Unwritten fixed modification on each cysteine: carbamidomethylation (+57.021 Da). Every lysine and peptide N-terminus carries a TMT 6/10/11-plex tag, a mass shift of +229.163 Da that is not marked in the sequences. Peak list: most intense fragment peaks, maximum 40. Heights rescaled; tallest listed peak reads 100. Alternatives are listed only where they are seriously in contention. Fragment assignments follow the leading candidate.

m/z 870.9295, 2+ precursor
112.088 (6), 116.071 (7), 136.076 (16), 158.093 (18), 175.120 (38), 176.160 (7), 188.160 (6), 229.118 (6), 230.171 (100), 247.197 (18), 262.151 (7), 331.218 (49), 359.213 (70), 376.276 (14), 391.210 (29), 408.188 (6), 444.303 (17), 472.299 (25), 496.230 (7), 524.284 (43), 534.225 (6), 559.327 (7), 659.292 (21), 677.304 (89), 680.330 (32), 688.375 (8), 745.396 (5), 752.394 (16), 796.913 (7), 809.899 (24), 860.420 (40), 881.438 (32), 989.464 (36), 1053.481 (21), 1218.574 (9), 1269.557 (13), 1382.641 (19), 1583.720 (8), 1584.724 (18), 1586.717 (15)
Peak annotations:
* 175.120 = y1
* 262.151 = y2
* 524.284 = y4
* 752.394 = y6
* 881.438 = y7
* 1053.481 = y9
* 1269.557 = y11
* 1382.641 = y12
* 359.213 = b1
* 472.299 = b2
* 559.327 = b3
* 688.375 = b4
* 745.396 = b5
* 860.420 = b6
* 989.464 = b7
* 158.093 = y1-NH3
* 408.188 = y3-NH3
* 331.218 = a1
* 444.303 = a2
* 229.118 = internal EV
* 112.088 = Imm-R-NH3
* 136.076 = Imm-Y
* 230.171 = tag ion
Peptide call: EISEGDEVEVYSR
Match confidence: 0.99
Mods: only the fixed ones | Calculated mass: 1739.8417 Da | Mass error: +1.6 ppm | Cleavages seen: 10 of 12 | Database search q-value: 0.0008 | Organism: Mus musculus | Precursor neutral mass: 1739.844 Da | Order taken from the database: V8-E9, V10-Y11

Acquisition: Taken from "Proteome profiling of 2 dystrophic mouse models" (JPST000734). The sample comes from Mus musculus. Cleaved with trypsin. Instrument: Q Exactive (fragmentation by HCD).